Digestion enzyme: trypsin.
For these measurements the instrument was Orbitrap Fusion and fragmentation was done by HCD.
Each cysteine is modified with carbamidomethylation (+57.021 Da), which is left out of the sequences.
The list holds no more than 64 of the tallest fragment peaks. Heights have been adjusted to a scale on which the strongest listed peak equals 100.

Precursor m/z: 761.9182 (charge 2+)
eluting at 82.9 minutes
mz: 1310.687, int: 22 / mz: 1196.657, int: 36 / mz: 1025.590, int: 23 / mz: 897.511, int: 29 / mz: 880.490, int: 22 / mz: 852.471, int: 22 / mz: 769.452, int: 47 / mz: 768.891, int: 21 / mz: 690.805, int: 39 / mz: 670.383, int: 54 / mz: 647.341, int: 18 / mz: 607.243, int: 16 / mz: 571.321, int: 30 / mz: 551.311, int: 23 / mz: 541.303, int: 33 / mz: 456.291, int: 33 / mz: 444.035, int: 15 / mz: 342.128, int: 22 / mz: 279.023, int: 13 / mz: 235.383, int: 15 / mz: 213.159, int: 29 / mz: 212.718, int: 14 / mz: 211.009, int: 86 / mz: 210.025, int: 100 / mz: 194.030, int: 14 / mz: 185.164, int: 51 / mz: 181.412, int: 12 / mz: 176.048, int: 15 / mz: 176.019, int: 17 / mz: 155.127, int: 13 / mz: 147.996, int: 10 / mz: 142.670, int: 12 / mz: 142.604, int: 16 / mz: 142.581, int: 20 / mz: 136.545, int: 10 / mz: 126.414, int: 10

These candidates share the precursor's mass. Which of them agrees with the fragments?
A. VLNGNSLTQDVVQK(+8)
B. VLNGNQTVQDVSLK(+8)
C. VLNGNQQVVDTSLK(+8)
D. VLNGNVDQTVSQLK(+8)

C: VLNGNQQVVDTSLK(+8). How many b and y ions does each candidate match? 5 for A, 6 for B, 10 for C and 5 for D.

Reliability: confident
What each peak is: 155.127 (y1), 456.291 (y4), 571.321 (y5), 670.383 (y6), 769.452 (y7), 897.511 (y8), 1025.590 (y9), 1196.657 (y11), 1310.687 (y12), 213.159 (b2), 880.490 (y8-NH3), 647.341 (y12-NH3++), 185.164 (a2)